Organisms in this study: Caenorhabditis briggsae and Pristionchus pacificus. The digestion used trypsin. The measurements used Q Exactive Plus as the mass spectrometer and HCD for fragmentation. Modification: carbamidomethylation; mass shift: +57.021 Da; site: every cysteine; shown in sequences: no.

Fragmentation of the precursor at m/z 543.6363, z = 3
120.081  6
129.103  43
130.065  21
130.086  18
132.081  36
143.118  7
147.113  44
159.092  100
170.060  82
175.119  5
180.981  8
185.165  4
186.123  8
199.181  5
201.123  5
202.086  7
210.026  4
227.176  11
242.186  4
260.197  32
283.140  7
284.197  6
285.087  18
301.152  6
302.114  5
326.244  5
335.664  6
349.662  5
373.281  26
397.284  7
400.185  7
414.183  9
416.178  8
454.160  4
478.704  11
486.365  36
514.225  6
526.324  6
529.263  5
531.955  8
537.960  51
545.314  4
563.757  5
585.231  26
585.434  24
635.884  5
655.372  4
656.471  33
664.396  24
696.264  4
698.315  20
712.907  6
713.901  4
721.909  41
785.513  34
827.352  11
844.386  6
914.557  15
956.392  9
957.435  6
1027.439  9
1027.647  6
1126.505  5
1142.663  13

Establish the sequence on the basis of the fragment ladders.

With a charge of 3+, the precursor at m/z 543.6363 amounts to 1627.887 Da as a neutral molecule.

y-ion ladder, read starting at the C-terminus, from H2O plus a proton (19.018):
y1 147.113: +128.095 = K
y2 260.197: +113.084 = L/I
y3 373.281: +113.084 = L/I
y4 486.365: +113.084 = L/I
y5 585.434: +99.069 = V
y6 656.471: +71.037 = A
y7 785.513: +129.042 = E
y8 914.557: +129.044 = E
y9 1027.647: +113.090 = L/I
y10 1142.663: +115.016 = D
Delta mass, final y ion to intact peptide (MH+): 486.23 = residues left unassigned

b series, read from the N-terminus, starting from a proton (1.007):
b2 302.114: +301.107 = a mass that would fit D + W
b 844.386: +542.272 = residues left unassigned

From b 302.114, y 1142.663 and the neutral mass: 185.12 = a mass that would fit G + K

That gives (301.107 Da)(185.12 Da)DLEEAVLLLK; these steps do not settle the rest. L = Leu or Ile.

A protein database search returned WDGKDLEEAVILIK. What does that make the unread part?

WD accounts for the 301.107 gap (calc. 301.106).
GK accounts for the 185.12 gap (calc. 185.116).
Calculated mass 1627.882 Da; observed 1627.887 Da.

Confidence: 0.99
Peak annotations:
mz,ion
159.092,immonium W
537.960,precursor-NH3+++
147.113,y1+
129.103,y1-H2O+
721.909,y13++
486.365,y4+
785.513,y7+
656.471,y6+
260.197,y2+
585.231,b5-NH3+
373.281,y3+
664.396,y12++
585.434,y5+
698.315,b6-NH3+
130.086,y1-NH3+
914.557,y8+
1142.663,y10+
478.704,b8-NH3++
227.176,internal IL
827.352,b7-NH3+
956.392,b8-NH3+
1027.439,b9-NH3+
414.183,b7-NH3++
416.178,internal DGKD
186.123,internal GK
397.284,internal AVIL
1027.647,y9+
301.152,internal DGK
514.225,b9-NH3++
844.386,b7+
712.907,y13-H2O++
284.197,internal AVI
1126.505,b10-NH3+
635.884,y11++
563.757,b10-NH3++
199.181,internal IL-CO
326.244,internal VIL
302.114,b2+
349.662,b6-NH3++
242.186,y2-H2O+